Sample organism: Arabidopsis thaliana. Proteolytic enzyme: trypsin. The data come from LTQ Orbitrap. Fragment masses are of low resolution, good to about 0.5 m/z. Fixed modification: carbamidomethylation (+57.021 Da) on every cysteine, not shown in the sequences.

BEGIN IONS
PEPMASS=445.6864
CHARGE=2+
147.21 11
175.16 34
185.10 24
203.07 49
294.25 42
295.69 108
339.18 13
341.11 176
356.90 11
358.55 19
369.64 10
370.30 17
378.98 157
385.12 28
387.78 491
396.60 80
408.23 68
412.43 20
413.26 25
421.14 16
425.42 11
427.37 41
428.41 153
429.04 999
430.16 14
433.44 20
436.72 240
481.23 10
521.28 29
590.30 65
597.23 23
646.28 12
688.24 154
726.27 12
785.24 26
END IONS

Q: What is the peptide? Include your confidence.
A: DSS[+79.9663]LNFK
P(correct): 0.99

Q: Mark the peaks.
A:
ion	m/z
a2+	175.16
b2-H2O+	185.10
b2+	203.07
y2+	294.25
y5-H3PO4++	295.69
b4-H3PO4+	385.12
prec-H3PO4++	396.60
y3+	408.23
prec-H2O++	436.72
y4+	521.28
y5-H3PO4+	590.30
b5+	597.23
b6-H3PO4+	646.28
y5+	688.24
b6-H2O+	726.27

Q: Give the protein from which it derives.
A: Cysteine-rich receptor-like protein kinase 2 (CRK2, Q9CAL3), residues 308 to 314; number of other genes with the same peptide: 1.